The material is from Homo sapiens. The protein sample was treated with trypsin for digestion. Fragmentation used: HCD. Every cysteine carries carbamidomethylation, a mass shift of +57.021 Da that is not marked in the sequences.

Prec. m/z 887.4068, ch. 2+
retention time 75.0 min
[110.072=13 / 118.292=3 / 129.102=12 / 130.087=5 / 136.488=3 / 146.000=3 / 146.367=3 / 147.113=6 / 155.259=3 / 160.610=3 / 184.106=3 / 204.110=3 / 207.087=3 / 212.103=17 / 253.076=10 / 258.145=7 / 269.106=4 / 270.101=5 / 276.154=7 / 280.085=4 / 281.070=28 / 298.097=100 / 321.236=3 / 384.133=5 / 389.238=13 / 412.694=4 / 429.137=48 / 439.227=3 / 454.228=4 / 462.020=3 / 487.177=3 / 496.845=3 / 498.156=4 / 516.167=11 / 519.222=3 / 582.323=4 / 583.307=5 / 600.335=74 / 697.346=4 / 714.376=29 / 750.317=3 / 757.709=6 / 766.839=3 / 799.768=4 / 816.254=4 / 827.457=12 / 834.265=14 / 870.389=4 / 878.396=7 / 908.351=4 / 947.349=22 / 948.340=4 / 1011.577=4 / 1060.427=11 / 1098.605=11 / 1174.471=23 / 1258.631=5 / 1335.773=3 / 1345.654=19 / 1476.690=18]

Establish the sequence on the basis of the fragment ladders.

Precursor m/z 887.4068, charge 2+, neutral mass 1772.799 Da.

y series, C-terminal end first, starting from the mass of water plus a proton (19.018):
y1 147.113: +128.095 = K
y2 276.154: +129.041 = E
y3 389.238: +113.084 = L/I
y5 600.335: +211.097 = tentatively N + P, order unknown
y6 714.376: +114.041 = N
y7 827.457: +113.081 = L/I
y9 1011.577: +184.120 = tentatively A + L/I, order unknown
y10 1098.605: +87.028 = S
y11 1258.631: +160.026 = C(+57.02)
y12 1345.654: +87.023 = S
y13 1476.690: +131.036 = M
Spacing between the final y ion and MH+: 297.12 = a gap, left open

b series from the N-terminal end, starting value H+ (1.007):
b2 298.097: +297.090 = tentatively C(+57.02) + H, order unknown
b3 429.137: +131.040 = M
b4 516.167: +87.030 = S
b? 834.265: +318.098 = a gap, left open
b? 947.349: +113.084 = L/I
b? 1060.427: +113.078 = L/I
b? 1174.471: +114.044 = N

From b 834.265, y 1011.577 and the neutral mass: 71.03 = A

From these steps alone: [297.090 Da]MSCSALLN[211.097 Da]LEK. L = Leu or Ile.

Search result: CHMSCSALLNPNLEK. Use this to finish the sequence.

The gap of 297.090 is C(+57.02)H, calculated 297.090.
The gap of 211.097 is PN, calculated 211.096.
Whole peptide: calculated 1772.801 Da, measured 1772.799.

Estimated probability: 0.99
Peaks accounted for:
110.072 → imm(H)
129.102 → y_1-H2O
130.087 → y_1-NH3
147.113 → y_1
184.106 → int NP-CO
212.103 → int NP
258.145 → y_2-H2O
269.106 → int HM
270.101 → a_2
276.154 → y_2
280.085 → b_2-H2O
298.097 → b_2
389.238 → y_3
429.137 → b_3
439.227 → int LNPN
454.228 → int PNLE
498.156 → b_4-H2O
516.167 → b_4
582.323 → y_5-H2O
583.307 → y_5-NH3
600.335 → y_5
697.346 → y_6-NH3
714.376 → y_6
816.254 → b_7-H2O
827.457 → y_7
834.265 → b_7
878.396 → parent-H2O^2+
947.349 → b_8
1011.577 → y_9
1060.427 → b_9
1098.605 → y_10
1174.471 → b_10
1258.631 → y_11
1345.654 → y_12
1476.690 → y_13